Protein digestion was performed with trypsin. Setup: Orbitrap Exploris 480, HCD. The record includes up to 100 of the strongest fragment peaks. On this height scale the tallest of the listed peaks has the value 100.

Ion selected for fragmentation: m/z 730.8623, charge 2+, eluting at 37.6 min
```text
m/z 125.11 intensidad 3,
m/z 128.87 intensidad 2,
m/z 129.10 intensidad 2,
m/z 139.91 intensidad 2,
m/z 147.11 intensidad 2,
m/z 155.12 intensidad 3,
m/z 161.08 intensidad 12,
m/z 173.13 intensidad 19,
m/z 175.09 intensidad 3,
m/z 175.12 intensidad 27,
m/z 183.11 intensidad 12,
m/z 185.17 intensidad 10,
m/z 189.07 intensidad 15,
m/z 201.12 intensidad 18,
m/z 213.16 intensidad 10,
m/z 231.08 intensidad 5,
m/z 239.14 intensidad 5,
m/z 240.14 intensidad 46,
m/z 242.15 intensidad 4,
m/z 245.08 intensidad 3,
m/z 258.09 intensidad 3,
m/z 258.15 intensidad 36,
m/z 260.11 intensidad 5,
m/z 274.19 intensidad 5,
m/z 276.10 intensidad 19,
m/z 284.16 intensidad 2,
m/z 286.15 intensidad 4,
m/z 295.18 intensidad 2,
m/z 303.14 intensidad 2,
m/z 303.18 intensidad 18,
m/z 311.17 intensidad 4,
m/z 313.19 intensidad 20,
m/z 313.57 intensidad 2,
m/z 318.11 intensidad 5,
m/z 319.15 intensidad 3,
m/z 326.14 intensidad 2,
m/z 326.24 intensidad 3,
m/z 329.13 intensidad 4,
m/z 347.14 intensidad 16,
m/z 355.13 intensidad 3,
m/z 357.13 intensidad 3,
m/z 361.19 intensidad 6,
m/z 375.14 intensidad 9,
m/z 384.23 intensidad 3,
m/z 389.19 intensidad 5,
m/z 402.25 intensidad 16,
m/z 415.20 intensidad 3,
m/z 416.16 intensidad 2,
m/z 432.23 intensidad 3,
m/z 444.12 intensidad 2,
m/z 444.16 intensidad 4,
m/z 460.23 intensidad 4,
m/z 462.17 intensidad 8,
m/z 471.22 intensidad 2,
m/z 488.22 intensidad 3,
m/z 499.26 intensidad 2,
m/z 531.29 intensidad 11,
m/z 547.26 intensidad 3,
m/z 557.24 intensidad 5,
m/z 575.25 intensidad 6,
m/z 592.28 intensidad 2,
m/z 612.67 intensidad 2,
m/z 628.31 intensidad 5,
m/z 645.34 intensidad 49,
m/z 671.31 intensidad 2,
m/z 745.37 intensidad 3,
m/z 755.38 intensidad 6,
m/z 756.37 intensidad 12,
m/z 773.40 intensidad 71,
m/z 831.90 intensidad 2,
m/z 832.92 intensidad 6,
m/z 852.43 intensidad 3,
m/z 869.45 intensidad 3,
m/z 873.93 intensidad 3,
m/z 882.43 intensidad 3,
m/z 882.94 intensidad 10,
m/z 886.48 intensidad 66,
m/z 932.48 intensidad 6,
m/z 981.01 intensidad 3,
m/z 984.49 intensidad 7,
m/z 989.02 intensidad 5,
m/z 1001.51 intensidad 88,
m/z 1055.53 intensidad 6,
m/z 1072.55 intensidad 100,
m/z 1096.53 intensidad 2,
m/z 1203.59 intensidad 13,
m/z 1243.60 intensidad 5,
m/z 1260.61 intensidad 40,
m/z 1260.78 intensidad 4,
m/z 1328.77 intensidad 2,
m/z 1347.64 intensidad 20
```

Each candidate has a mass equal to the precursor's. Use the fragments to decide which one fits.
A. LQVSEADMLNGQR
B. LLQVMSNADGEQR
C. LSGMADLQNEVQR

Answer: C (LSGMADLQNEVQR). The matched b and y ions number 4 for A, 3 for B and 17 for C.

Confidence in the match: confident
Fragment matches:
ion	m/z
int(GM-CO)	161.08
a2	173.13
y1	175.12
b2-H2O	183.11
int(GM)	189.07
b2	201.12
b3-H2O	240.14
int(LQ)	242.15
int(SGM-H2O)	258.09
b3	258.15
int(GMA)	260.11
int(SGM)	276.10
y2-NH3	286.15
y2	303.18
int(MAD)	318.11
int(SGMA)	347.14
a4	361.19
int(GMAD)	375.14
b4	389.19
y3	402.25
a5	432.23
b5	460.23
int(DLQN)	471.22
y4	531.29
a6	547.26
b6-H2O	557.24
b6	575.25
y5-NH3	628.31
y5	645.34
y6-H2O	755.38
y6-NH3	756.37
y6	773.40
y7-NH3	869.45
y7	886.48
y8-NH3	984.49
y8	1001.51
y9-NH3	1055.53
y9	1072.55
y10	1203.59
y11	1260.61
y12	1347.64